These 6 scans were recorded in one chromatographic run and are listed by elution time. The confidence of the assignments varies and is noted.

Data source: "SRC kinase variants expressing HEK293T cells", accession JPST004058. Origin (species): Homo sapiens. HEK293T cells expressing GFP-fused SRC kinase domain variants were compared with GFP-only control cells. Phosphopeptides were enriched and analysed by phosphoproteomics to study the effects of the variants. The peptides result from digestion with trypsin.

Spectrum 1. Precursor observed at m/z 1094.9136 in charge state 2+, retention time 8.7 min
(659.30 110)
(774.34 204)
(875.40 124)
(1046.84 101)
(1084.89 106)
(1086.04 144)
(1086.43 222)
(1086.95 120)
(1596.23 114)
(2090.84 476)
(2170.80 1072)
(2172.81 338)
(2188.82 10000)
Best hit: ENQSEGKGS[Phospho]DSDSEGDNPEK (very weak) or ENQSEGKGSDS[Phospho]DSEGDNPEK (very weak) or ENQSEGKGSDSDS[Phospho]EGDNPEK (very weak) or ENQS[Phospho]EGKGSDSDSEGDNPEK (very weak)
Positional isomers that this scan does not fully resolve.
Observed mass: 2187.813 Da
Explained peaks (first sequence):
| m/z | ion |
|---|---|
| 659.30 | y6 |
| 2188.82 | p |

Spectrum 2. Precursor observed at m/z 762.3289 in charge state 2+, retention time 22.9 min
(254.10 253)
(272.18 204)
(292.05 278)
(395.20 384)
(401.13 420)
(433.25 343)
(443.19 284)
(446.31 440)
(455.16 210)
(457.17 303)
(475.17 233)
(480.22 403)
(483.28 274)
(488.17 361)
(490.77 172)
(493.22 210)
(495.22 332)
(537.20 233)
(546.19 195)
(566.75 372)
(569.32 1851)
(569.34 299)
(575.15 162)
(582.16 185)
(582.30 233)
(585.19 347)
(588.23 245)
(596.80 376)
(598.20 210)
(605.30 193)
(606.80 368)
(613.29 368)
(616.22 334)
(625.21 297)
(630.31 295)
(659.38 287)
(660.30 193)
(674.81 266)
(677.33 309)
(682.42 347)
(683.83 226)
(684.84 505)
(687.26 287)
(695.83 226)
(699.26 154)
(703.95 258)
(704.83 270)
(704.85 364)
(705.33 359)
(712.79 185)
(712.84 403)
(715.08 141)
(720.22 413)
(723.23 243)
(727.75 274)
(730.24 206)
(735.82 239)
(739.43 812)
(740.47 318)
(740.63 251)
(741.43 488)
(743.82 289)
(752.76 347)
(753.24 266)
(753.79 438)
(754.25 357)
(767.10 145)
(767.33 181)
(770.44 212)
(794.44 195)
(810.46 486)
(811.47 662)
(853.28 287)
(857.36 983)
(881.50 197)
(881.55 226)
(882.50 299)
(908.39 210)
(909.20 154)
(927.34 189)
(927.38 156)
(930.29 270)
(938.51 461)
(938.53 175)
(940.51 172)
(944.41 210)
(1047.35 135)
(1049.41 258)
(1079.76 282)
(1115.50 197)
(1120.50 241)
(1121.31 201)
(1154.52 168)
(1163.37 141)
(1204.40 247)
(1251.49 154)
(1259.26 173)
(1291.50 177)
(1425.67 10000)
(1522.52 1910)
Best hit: S[Phospho]EDSSGAAGLSGLHR (weak) or SEDS[Phospho]SGAAGLSGLHR (very weak) or SEDSS[Phospho]GAAGLSGLHR (very weak)
Positional isomers that this scan does not fully resolve.
Observed mass: 1522.643 Da
Explained peaks (first sequence):
| m/z | ion |
|---|---|
| 401.13 | b4-H3PO4 |
| 488.17 | b5-H3PO4 |
| 569.32 | y5 |
| 605.30 | y13-H2O^2 |
| 616.22 | b7-H3PO4 |
| 687.26 | b8-H3PO4 |
| 739.43 | y7 |
| 810.46 | y8 |
| 857.36 | b10-H3PO4 |
| 881.50 | y9 |
| 938.51 | y10 |
| 944.41 | b11-H3PO4 |

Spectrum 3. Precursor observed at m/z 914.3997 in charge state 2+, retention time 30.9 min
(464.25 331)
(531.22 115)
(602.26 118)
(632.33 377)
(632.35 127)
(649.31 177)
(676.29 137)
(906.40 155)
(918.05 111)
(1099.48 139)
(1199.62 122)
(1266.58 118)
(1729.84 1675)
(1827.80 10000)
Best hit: [Acetyl]-MEVEAAEARS[Phospho]PAPGYK (strong)
Modifications: acetylation on the N-terminus and phosphorylation on S10 | Calculated monoisotopic mass: 1826.7910 Da | Observed mass: 1826.785 Da | Order not fixed by the main ion series: M1-E4, A6-S10, P11-A12, P13-K16
Explained peaks:
| m/z | ion |
|---|---|
| 464.25 | y4 |
| 531.22 | b4 |
| 602.26 | b5 |
| 632.35 | y6 |
| 649.31 | y12^2 |
| 1199.62 | y12-H3PO4 |

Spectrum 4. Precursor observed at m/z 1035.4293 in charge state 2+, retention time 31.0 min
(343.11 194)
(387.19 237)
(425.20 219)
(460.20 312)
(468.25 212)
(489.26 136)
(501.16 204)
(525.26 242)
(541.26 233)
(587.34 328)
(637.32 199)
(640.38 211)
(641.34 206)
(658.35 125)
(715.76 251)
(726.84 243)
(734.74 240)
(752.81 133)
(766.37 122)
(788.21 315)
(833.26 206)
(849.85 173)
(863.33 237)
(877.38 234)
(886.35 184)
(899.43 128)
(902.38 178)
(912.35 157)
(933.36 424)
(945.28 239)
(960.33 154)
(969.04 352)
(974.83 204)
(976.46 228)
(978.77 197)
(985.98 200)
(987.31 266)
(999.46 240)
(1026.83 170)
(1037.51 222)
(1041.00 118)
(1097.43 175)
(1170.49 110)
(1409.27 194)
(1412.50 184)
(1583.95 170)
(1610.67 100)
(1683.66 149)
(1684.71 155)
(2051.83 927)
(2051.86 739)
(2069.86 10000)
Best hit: VGSESVVY[Phospho]TGDYNMTPDR (very weak) or VGSESVVYTGDY[Phospho]NMTPDR (very weak) or VGSESVVYTGDYNMT[Phospho]PDR (very weak)
Positional isomers that this scan does not fully resolve.
Observed mass: 2068.844 Da
Explained peaks (first sequence):
| m/z | ion |
|---|---|
| 387.19 | y3 |
| 460.20 | b5 |
| 541.26 | b6-H2O |
| 658.35 | b7 |
| 1412.50 | y11 |
| 1610.67 | y13 |
| 1683.66 | b15 |

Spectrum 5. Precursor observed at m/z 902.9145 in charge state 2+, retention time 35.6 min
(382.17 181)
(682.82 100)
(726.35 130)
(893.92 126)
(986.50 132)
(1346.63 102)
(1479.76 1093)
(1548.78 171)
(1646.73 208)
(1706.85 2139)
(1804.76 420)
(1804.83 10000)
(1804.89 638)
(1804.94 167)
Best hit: TGS[Phospho]PGPELLFHEGQQK (strong)
Modifications: phosphorylation on S3 | Calculated monoisotopic mass: 1803.8193 Da | Observed mass: 1803.814 Da | Order not fixed by the main ion series: T1-G2, P4-L8, L9-F10, H11-K16
Explained peaks:
| m/z | ion |
|---|---|
| 382.17 | b5-H3PO4 |
| 726.35 | y6 |
| 893.92 | p-H2O^2 |
| 986.50 | y8 |
| 1479.76 | y13 |
| 1548.78 | y14-H3PO4 |
| 1646.73 | y14 |
| 1804.83 | p |

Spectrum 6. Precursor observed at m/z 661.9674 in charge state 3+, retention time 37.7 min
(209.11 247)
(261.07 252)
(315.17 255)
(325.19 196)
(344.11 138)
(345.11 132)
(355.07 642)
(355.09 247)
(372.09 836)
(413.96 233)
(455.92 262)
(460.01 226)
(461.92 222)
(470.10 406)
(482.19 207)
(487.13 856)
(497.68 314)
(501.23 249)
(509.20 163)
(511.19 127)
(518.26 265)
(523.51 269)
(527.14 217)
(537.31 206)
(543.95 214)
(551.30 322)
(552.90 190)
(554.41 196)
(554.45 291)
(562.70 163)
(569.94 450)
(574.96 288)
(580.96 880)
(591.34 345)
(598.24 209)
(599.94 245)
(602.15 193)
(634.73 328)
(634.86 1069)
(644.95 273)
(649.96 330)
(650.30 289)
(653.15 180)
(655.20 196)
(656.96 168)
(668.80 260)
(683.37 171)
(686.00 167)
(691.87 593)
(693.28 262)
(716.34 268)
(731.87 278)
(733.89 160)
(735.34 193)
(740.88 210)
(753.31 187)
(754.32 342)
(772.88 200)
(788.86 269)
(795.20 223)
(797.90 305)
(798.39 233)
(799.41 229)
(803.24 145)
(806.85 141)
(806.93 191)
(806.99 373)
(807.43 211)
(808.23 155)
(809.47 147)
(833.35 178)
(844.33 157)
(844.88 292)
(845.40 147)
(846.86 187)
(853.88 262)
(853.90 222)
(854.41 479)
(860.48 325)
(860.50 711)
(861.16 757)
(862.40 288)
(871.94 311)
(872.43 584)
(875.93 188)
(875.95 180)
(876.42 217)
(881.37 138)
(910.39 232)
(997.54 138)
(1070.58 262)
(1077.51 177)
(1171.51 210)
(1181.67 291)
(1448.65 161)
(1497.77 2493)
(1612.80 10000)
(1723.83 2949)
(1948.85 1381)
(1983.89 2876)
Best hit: Y[Phospho]QDDNSLAHPNLFIEK (strong)
Modifications: phosphorylation on Y1 | Calculated monoisotopic mass: 1982.8775 Da | Observed mass: 1982.880 Da | Order not fixed by the main ion series: L7-A8, P10-K16
Explained peaks:
| m/z | ion |
|---|---|
| 209.11 | internal-AH |
| 345.11 | internal-DDN |
| 355.07 | b2-NH3 |
| 372.09 | b2 |
| 470.10 | b3-NH3 |
| 487.13 | b3 |
| 562.70 | b9^2 |
| 580.96 | y15^3 |
| 591.34 | y10^2 |
| 602.15 | b4 |
| 634.86 | y11^2 |
| 683.37 | y12-NH3^2 |
| 691.87 | y12^2 |
| 740.88 | y13-NH3^2 |
| 797.90 | y14-H2O^2 |
| 798.39 | y14-NH3^2 |
| 803.24 | b6 |
| 860.48 | y7 |
| 910.39 | b15-H2O^2 |
| 997.54 | y8 |
| 1181.67 | y10 |
| 1497.77 | y13 |
| 1612.80 | y14 |
| 1723.83 | y15-NH3 |
| 1983.89 | p |